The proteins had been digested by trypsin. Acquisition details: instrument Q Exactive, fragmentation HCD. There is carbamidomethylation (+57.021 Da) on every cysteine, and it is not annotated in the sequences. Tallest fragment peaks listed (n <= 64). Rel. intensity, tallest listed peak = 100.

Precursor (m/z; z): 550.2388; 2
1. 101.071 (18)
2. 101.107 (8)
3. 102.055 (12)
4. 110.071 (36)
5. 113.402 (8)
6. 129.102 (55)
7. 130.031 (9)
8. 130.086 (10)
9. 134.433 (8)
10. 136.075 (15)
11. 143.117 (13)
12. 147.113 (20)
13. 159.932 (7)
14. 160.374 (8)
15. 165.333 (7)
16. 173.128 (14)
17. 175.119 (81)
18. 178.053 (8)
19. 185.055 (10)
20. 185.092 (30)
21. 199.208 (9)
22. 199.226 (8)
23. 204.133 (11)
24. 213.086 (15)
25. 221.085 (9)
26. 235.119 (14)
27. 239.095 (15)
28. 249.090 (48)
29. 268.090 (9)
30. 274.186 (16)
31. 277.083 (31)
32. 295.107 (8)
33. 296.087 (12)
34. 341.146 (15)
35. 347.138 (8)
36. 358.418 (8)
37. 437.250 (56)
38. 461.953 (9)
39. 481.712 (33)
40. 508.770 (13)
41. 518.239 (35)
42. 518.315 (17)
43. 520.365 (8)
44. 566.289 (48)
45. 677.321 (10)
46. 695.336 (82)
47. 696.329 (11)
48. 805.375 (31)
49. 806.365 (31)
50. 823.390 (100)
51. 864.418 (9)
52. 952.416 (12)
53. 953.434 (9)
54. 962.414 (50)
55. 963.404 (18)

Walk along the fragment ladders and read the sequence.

The precursor has m/z 550.2388 and charge 2+, which gives a neutral mass of 1098.463 Da.

y series read C-terminus first; origin at water plus a proton (19.018):
y1 175.119: +156.101 = R
y2 274.186: +99.067 = V
y3 437.250: +163.064 = Y
y4 566.289: +129.039 = E
y5 695.336: +129.047 = E
y6 823.390: +128.054 = Q
Last y ion to whole peptide (MH+): 276.08 = a gap consistent with E + M(+15.99)

Combined: (276.08 Da)QEEYVR. These steps give only the mass of each gap.

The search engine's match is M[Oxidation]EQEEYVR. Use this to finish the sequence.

Gap 276.08 -> M[Oxidation]E (276.078)
Its calculated mass is 1098.465 Da, and the precursor gives 1098.463.

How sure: 0.99
Assigned peaks: 101.071 = imm. Q, 102.055 = imm. E, 136.075 = imm. Y, 175.119 = y1, 213.086 = b2-CH4SO, 249.090 = a2, 274.186 = y2, 277.083 = b2, 341.146 = b3-CH4SO, 437.250 = y3, 518.239 = parent-CH4SO(2+), 566.289 = y4, 677.321 = y5-H2O, 695.336 = y5, 805.375 = y6-H2O, 806.365 = y6-NH3, 823.390 = y6